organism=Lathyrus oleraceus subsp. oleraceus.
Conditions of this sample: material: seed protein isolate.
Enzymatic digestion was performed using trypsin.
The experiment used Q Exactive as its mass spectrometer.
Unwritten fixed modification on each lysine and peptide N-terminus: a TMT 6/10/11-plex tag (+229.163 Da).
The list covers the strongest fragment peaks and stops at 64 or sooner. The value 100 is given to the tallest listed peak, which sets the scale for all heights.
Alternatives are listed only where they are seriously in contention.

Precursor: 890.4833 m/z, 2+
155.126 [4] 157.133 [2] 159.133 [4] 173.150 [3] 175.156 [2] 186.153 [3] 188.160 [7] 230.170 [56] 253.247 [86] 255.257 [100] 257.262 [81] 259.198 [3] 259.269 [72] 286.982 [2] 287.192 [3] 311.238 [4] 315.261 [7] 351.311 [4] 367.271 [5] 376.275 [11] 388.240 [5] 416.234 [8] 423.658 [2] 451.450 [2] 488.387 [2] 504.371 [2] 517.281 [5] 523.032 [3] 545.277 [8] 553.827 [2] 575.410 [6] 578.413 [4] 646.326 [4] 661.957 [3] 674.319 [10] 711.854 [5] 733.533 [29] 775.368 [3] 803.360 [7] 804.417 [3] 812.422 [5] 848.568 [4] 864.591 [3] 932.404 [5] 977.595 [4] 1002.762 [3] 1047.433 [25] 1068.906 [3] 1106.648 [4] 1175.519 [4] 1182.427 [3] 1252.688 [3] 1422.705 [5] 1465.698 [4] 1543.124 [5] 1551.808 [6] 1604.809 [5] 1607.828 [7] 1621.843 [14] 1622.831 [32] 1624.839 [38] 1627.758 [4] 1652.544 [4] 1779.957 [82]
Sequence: GEEEEEDKK
How sure: near certain, 99%
Runners-up: none close
PTMs: only the fixed ones
Formula: C67[13C]12H129N14[15N]3O28
Calculated mass: 1778.9507 Da
Error: +0.8 ppm
Intensity explained: 33%
Cleavages seen: 8 of 8
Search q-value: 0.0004
Observed mass: 1778.952 Da
Residues the ladder does not order: none
Ion assignments:
mz,ion
1779.96,p
230.17,intact tag
733.53,y2
1047.43,b7
376.28,y1
674.32,b4
545.28,b3
416.23,b2
803.36,b5
388.24,a2
517.28,a3
932.40,b6
977.60,y4
1106.65,y5
646.33,a4
848.57,y3
259.20,a1
287.19,b1
775.37,a5
553.83,y5++